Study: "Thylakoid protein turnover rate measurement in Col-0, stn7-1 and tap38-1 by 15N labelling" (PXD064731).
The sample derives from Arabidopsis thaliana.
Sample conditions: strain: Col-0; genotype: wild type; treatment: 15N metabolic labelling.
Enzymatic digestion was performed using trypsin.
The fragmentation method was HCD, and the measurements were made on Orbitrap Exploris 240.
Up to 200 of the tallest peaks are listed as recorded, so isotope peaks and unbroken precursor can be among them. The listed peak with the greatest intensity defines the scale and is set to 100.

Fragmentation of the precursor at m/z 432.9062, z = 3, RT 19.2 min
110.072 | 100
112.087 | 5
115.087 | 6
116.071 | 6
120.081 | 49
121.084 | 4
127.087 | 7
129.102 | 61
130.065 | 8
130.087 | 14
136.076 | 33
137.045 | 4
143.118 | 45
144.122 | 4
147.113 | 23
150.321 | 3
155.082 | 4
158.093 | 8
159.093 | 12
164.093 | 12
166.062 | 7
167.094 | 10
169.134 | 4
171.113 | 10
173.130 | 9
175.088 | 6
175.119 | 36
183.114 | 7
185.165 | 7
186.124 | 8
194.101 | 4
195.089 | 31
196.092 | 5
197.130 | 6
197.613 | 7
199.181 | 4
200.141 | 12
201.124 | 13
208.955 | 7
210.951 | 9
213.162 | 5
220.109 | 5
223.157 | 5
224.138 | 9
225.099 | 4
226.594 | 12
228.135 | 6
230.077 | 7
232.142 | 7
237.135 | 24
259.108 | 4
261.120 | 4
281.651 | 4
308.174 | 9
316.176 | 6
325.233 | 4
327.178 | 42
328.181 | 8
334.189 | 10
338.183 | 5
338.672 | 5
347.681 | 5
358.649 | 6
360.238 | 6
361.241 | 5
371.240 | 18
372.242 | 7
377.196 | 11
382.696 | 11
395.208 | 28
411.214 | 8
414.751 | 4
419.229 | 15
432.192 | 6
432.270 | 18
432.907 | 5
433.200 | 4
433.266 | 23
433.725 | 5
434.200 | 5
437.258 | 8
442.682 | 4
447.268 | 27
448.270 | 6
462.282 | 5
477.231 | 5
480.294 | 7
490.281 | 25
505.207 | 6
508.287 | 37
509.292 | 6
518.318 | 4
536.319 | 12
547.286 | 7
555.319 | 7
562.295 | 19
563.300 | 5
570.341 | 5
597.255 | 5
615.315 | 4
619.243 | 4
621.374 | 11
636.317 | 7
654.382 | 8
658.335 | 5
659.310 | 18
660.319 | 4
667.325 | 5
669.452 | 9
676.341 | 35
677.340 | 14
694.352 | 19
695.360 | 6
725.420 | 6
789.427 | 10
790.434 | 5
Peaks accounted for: 175.119 is y1 +R | 360.238 is y3 +GK | 447.268 is y4 +S | 224.138 is y4++ | 562.295 is y5 +D | 281.651 is y5++ | 676.341 is y6 +N | 338.672 is y6++ | 789.427 is y7 +L | 195.089 is b2 +HG | 308.174 is b3 +L | 395.208 is b4 +S | 508.287 is b5 +I | 621.374 is b6 +L | 158.093 is y1-NH3 | 658.335 is y6-H2O | 659.310 is y6-NH3 | 377.196 is b4-H2O | 490.281 is b5-H2O | 167.094 is a2 | 480.294 is a5 | 432.907 is precursor+++ | 110.072 is imm(H) | 112.087 is imm(R-NH3) | 196.092 is b2 M+1 | 448.270 is y4 M+1 | 509.292 is b5 M+1 | 563.300 is y5 M+1 | 660.319 is y6-NH3 M+1 | 677.340 is y6 M+1 | 790.434 is y7 M+1
Candidate peptides:
1) HGLSILNDSGKR, high
Molecular formula: C54H93N19O18; Precursor mass error: +1.7 ppm; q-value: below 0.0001; Residues whose order the peaks leave open: H1-G2, G10-K11